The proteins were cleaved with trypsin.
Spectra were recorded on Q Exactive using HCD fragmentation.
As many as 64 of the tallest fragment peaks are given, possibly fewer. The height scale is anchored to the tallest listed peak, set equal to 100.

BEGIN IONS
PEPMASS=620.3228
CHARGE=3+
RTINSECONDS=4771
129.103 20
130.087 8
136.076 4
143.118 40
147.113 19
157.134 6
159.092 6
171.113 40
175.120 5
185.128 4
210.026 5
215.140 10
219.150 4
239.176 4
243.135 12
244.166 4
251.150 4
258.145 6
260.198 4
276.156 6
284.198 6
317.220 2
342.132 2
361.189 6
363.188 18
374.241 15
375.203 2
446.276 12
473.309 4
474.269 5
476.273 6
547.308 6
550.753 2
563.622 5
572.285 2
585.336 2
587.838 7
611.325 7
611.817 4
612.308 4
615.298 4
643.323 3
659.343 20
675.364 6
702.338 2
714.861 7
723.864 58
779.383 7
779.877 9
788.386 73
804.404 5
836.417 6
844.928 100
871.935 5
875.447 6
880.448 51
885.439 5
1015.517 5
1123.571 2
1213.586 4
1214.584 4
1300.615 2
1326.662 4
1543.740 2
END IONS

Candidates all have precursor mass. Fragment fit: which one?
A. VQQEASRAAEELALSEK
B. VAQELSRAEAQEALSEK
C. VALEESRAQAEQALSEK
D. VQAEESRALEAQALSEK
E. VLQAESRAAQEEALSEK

Final answer: C, VALEESRAQAEQALSEK. Per candidate, the matched b and y ions number 6 for A, 10 for B, 14 for C, 8 for D and 6 for E.

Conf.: secure
Interpreted peaks: 129.103 (y(1)-H2O), 130.087 (y(1)-NH3), 143.118 (a(2)), 147.113 (y(1)), 157.134 (internal-AL-CO), 171.113 (b(2)), 185.128 (internal-AL), 215.140 (internal-LE-CO), 243.135 (internal-LE), 258.145 (y(2)-H2O), 276.156 (y(2)), 284.198 (b(3)), 363.188 (y(3)), 476.273 (y(4)), 547.308 (y(5)), 563.622 (y(15) 3+), 659.343 (y(12) 2+), 675.364 (y(6)), 714.861 (y(13)-H2O 2+), 723.864 (y(13) 2+), 779.383 (y(14)-H2O 2+), 779.877 (y(14)-NH3 2+), 788.386 (y(14) 2+), 836.417 (y(15)-NH3 2+), 844.928 (y(15) 2+), 871.935 (y(16)-NH3 2+), 875.447 (y(8)), 880.448 (y(16) 2+)